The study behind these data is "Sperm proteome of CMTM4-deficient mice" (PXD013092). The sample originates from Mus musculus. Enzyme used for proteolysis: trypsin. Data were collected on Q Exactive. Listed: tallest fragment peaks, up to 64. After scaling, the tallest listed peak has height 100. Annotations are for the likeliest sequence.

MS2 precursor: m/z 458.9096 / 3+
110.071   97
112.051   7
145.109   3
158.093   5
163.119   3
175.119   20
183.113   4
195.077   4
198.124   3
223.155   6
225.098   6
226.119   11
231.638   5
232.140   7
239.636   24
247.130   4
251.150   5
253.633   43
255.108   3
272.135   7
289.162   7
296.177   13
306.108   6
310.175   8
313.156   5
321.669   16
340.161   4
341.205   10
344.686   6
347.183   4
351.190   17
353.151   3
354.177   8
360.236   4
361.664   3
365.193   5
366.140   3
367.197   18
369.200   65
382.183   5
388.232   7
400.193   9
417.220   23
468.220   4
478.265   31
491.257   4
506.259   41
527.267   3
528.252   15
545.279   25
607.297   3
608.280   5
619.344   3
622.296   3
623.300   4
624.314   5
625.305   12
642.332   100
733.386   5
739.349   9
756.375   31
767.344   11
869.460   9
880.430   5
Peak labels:
110.071,imm. H
145.109,intact tag
158.093,y1-NH3
175.119,y1
198.124,int. PQ-CO
223.155,int. HL-CO
226.119,int. PQ
232.140,b1
251.150,int. HL
253.633,b3++
272.135,y2-NH3
289.162,y2
310.175,b4++
313.156,y5-NH3++
321.669,y5++
340.161,int. NPQ
341.205,a2
351.190,b2-H2O
354.177,int. PQQ
365.193,int. HLN
367.197,b5++
369.200,b2
400.193,y3-NH3
417.220,y3
468.220,int. NPQQ
478.265,a3
506.259,b3
527.267,y4-H2O
528.252,y4-NH3
545.279,y4
619.344,b4
625.305,y5-NH3
642.332,y5
733.386,b5
739.349,y6-NH3
756.375,y6
869.460,y7
Candidate peptides:
1. [iTRAQ4plex]-SHHLNPQQNR (prob. 99%)
Formula: C54[13C]3H91N22[15N]O17; Mass error: +2.6 ppm; Share of listed intensity explained: 82%; Bond coverage: 9 of 9; Protein: Cation channel sperm-associated protein 1 (Catsper1, Q91ZR5); Position in protein: 166-175; Measured neutral mass: 1373.707 Da